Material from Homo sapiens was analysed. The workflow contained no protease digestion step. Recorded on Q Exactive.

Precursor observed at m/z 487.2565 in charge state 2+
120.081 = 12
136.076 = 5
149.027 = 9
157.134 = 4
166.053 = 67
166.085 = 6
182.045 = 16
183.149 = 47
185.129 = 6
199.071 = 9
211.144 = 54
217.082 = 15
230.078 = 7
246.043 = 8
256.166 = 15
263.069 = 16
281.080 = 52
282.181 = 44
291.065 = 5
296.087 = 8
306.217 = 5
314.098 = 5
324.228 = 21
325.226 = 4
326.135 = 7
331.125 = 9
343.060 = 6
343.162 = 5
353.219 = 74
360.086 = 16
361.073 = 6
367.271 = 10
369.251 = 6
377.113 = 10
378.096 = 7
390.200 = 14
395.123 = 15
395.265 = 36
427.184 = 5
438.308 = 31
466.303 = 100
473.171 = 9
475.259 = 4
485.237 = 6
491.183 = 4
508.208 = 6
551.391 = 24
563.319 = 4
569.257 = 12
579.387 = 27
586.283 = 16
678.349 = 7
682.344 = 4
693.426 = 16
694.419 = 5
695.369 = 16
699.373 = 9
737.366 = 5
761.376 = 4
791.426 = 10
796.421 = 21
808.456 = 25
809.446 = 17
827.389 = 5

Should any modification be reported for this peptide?
Yes, record oxidation on M9.

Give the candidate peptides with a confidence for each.
LPIAAINDM(+15.99)
How sure: 0.99

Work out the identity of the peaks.
157.134: int(IA-CO); 166.053: y1; 183.149: a2; 185.129: int(IA); 211.144: b2; 217.082: y2-CH4SO; 230.078: int(ND); 256.166: int(IAA); 263.069: y2-H2O; 281.080: y2; 282.181: int(PIA); 306.217: b3-H2O; 324.228: b3; 331.125: y3-CH4SO; 343.162: int(IND); 353.219: int(PIAA); 367.271: a4; 369.251: int(IAAI); 377.113: y3-H2O; 378.096: y3-NH3; 395.123: y3; 395.265: b4; 438.308: a5; 466.303: b5; 491.183: y4-NH3; 508.208: y4; 551.391: a6; 579.387: b6; 586.283: y6-CH4SO; 693.426: b7; 791.426: b8-NH3; 796.421: y8-CH4SO; 808.456: b8

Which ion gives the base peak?
m/z 466.303 corresponds to b5, i.e. the first 5 residues (LPIAA), charge 1+.